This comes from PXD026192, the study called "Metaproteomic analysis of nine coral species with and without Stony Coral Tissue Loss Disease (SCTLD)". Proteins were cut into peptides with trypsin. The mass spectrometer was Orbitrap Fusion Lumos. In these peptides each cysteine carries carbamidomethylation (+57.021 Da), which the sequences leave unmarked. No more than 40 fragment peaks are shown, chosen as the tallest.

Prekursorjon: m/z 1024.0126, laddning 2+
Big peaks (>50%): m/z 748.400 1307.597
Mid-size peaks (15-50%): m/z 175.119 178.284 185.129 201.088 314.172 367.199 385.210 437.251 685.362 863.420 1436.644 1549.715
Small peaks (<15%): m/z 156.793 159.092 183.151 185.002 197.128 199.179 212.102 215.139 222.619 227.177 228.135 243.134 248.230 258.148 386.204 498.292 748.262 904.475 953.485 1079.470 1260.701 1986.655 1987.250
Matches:
* EAIALLEPMTN[Deamidated]DPVN[Deamidated]YVR, 0.95
Chemical formula: C90H143N21O31S
Precursor error: +6.2 ppm
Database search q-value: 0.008
Order not fixed by the main ion series: E1-A2, P8-N11, P13-N15, Y16-V17
Peak annotations:
  175.119 y1
  185.129 int(AI)
  197.128 int(PV)
  199.179 int(LL-CO)
  201.088 b2
  215.139 int(LE-CO)
  227.177 int(LL)
  243.134 int(LE)
  314.172 b3
  367.199 b4-H2O
  385.210 b4
  437.251 y3
  498.292 b5
  748.400 y6
  863.420 y7
  1307.597 y11
  1436.644 y12
  1549.715 y13